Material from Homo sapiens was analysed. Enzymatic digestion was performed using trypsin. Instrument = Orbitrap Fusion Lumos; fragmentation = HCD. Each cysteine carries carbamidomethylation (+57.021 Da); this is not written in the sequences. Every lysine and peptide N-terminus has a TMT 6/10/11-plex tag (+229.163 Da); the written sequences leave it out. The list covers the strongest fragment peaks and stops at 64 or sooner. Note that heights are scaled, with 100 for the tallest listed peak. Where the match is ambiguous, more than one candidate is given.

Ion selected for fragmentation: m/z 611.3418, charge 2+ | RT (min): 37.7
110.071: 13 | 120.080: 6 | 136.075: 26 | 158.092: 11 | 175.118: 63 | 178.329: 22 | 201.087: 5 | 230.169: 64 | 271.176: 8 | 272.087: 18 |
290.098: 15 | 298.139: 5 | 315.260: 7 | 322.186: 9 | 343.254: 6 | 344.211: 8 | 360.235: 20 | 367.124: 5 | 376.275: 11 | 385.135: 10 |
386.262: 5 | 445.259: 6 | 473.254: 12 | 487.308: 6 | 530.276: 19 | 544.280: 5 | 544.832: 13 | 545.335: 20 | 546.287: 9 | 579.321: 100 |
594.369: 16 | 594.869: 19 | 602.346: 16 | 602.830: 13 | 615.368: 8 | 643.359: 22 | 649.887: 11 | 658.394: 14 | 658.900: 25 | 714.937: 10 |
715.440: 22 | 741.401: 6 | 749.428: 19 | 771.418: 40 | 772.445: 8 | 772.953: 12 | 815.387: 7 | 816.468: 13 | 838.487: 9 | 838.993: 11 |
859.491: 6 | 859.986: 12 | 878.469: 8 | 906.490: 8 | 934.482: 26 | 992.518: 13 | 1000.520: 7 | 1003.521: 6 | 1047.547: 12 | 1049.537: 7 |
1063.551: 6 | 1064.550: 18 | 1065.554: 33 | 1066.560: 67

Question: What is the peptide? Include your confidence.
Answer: NEGLAGLYR [0.95]

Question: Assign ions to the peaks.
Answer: 136.075 = Y immonium, 158.092 = y1-NH3, 175.118 = y1, 230.169 = tag ion, 344.211 = b1, 445.259 = a2, 473.254 = b2, 530.276 = b3, 579.321 = y5, 602.830 = precursor-NH3^2+, 615.368 = a4, 643.359 = b4, 749.428 = y7, 771.418 = b6, 878.469 = y8